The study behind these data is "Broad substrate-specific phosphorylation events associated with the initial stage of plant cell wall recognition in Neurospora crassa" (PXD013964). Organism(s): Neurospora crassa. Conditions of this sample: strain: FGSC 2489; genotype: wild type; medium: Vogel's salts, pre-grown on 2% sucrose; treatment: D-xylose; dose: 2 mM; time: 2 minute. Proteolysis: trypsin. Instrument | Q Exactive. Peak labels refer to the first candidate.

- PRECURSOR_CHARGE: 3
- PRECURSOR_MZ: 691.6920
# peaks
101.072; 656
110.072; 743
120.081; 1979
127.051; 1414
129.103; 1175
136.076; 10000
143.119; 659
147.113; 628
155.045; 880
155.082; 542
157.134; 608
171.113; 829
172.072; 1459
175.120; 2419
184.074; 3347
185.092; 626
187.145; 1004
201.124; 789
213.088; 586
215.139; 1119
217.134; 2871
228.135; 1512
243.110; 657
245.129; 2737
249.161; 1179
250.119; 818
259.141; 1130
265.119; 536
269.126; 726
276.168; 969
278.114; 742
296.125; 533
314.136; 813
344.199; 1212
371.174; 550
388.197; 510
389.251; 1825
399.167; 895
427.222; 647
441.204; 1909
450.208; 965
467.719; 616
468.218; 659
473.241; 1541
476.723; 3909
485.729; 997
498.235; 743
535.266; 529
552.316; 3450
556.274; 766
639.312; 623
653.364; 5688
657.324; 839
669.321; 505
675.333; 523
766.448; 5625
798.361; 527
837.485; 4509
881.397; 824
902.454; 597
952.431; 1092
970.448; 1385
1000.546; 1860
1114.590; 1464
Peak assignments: 120.081: Imm-F, 136.076: Imm-Y, 155.045: b2-NH3, 172.072: b2, 175.120: y1, 187.145: internal TL-CO, 215.139: internal TL, 217.134: internal PF-CO, 228.135: internal LN, 245.129: internal PF, 250.119: internal NY-CO, 259.141: y2-NH3, 265.119: internal TY, 269.126: b3, 276.168: y2, 278.114: internal NY, 344.199: internal PFV, 389.251: y3, 399.167: b4-NH3, 473.241: internal PFVE, 498.235: b5-NH3, 552.316: y4, 653.364: y5, 675.333: internal PFVETT, 766.448: y6, 837.485: y7, 1000.546: y8, 1114.590: y9
Interpretation: GNPFVETTLNYALTYITR
Chance of being right: 0.99
Modifications: none; Molecular formula: C95H145N23O29; Calculated mass: 2072.0579 Da; Backbone bonds with an ion: 11 of 17; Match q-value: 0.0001; From protein: Phosphomevalonate kinase (NCU08671, Q7S8W4); Location: 93-110; Protein's organism: Neurospora crassa; Observed mass: 2072.054 Da; Residues the ladder does not order: G1-N2, F4-L9